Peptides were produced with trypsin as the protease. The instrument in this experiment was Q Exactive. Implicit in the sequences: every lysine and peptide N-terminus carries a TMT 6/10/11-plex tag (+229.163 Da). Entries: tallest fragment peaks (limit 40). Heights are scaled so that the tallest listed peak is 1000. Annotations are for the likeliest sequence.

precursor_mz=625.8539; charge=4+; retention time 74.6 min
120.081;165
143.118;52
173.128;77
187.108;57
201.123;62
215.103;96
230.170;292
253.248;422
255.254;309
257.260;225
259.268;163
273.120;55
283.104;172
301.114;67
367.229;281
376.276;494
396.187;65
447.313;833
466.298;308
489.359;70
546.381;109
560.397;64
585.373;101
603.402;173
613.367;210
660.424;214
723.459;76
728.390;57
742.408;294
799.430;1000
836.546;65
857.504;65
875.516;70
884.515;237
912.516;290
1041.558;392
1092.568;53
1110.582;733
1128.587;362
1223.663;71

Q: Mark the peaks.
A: 120.08 imm F; 173.13 int(SL-28); 187.11 int(VD-28); 201.12 int(SL); 215.10 int(VD); 230.17 tag ion; 273.12 int(GGTG); 367.23 b1; 376.28 y1; 447.31 y2; 466.30 b2; 546.38 y3; 585.37 a3; 603.40 y4; 613.37 b3; 660.42 y5; 728.39 b11^2+; 742.41 b4; 799.43 b5; 857.50 y8-18; 875.52 y8; 884.52 a6; 912.52 b6; 1041.56 b7; 1110.58 b8-18; 1128.59 b8; 1223.66 b9-18

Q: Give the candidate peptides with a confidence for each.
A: HVFEGLESLVDVAGGTGGVAK
Match confidence: firm
Alternative assignments: -

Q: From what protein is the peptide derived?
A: (+)-6a-hydroxymaackiain 3-O-methyltransferase 1 (HMM1, O24305, Pisum sativum), residues 191 to 211; it is shared, with other genes numbering 2.